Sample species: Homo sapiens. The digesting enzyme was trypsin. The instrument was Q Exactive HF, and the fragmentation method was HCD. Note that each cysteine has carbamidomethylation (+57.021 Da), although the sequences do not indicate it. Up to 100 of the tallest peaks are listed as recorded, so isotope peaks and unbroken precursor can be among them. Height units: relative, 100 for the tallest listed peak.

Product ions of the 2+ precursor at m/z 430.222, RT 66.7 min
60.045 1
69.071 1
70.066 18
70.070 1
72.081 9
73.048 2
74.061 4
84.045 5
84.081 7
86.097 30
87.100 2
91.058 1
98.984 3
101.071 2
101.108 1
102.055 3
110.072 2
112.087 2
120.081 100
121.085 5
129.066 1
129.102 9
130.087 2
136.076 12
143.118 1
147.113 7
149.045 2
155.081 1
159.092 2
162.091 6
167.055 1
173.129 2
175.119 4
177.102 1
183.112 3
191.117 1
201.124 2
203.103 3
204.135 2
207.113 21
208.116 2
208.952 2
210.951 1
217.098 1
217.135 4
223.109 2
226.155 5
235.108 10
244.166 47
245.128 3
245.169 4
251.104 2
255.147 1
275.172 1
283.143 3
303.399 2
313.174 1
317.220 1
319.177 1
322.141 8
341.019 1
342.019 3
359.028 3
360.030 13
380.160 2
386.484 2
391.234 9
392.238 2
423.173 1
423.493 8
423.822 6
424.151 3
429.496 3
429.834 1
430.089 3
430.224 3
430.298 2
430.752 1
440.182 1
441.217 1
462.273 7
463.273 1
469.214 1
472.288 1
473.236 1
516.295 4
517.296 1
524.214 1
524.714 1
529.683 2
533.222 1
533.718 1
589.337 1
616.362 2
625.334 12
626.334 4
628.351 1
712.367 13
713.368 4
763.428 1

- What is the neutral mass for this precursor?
  Mass (neutral) 858.429 Da, computed as (m/z − 1.00728) × 2.

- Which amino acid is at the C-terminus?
  K = lysine.

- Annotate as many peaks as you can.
  147.113 [y1] | 244.166 [y2] | 391.234 [y3] | 462.273 [y4] | 625.334 [y5] | 313.174 [y5++] | 712.367 [y6] | 235.108 [b2] | 129.102 [y1-H2O] | 130.087 [y1-NH3] | 226.155 [y2-H2O] | 217.098 [b2-H2O] | 380.160 [b3-H2O] | 207.113 [a2] | 430.224 [prec++] | 217.135 [internal-FP-CO] | 223.109 [internal-SY-CO] | 245.128 [internal-FP] | 251.104 [internal-SY] | 322.141 [internal-SYA] | 60.045 [imm S] | 70.066 [imm P] | 84.081 [imm K-NH3] | 101.108 [imm K] | 120.081 [imm F] | 136.076 [imm Y] | 121.085 [imm F isotope] | 208.116 [a2 isotope] | 245.169 [y2 isotope] | 392.238 [y3 isotope] | 463.273 [y4 isotope] | 626.334 [y5 isotope] | 713.368 [y6 isotope]

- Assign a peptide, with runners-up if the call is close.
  {"FSYAFPK": "99%"}

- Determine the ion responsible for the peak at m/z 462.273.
  m/z: 462.273 | Ion: y4 | Description: the last 4 residues (AFPK), charge 1+